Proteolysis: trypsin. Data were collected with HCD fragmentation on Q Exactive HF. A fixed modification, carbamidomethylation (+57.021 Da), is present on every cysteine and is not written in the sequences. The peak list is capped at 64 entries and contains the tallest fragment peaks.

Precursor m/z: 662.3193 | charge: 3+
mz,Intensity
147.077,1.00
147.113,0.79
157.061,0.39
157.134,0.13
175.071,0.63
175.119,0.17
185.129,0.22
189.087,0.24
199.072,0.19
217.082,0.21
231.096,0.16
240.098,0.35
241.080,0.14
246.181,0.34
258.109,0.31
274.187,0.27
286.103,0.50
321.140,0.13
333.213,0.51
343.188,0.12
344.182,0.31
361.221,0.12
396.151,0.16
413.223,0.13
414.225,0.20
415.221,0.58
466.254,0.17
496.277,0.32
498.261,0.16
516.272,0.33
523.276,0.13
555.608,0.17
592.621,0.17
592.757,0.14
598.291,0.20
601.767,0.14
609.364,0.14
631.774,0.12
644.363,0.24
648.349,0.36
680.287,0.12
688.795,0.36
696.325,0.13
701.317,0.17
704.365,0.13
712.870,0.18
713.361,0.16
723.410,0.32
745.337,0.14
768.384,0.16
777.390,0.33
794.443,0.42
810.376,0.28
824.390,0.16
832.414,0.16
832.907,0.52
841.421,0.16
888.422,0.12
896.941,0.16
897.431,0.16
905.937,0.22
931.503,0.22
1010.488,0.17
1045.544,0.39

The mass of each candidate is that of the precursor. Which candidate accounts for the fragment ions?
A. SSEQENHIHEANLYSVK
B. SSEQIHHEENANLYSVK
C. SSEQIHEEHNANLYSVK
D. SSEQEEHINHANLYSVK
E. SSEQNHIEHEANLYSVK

The answer is SSEQEEHINHANLYSVK, option D. How many b and y ions match? 15 for A, 14 for B, 16 for C, 20 for D and 14 for E.

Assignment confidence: secure, 99%
Labelled peaks: 147.08 is a2, 147.11 is y1, 157.06 is b2-H2O, 175.07 is b2, 189.09 is int SE-CO, 199.07 is int SE-H2O, 217.08 is int SE, 240.10 is int EQ-H2O, 246.18 is y2, 258.11 is int EQ, 286.10 is b3-H2O, 333.21 is y3, 396.15 is int EEH, 466.25 is y8^2, 496.28 is y4, 523.28 is y9^2, 609.36 is y5, 631.77 is b11^2, 648.35 is y11^2, 680.29 is b12-NH3^2, 688.80 is b12^2, 712.87 is y12^2, 723.41 is y6, 745.34 is b13^2, 768.38 is y13-H2O^2, 777.39 is y13^2, 794.44 is y7, 832.41 is y14-H2O^2, 832.91 is y14-NH3^2, 841.42 is y14^2, 896.94 is y15-H2O^2, 897.43 is y15-NH3^2, 905.94 is y15^2, 931.50 is y8, 1045.54 is y9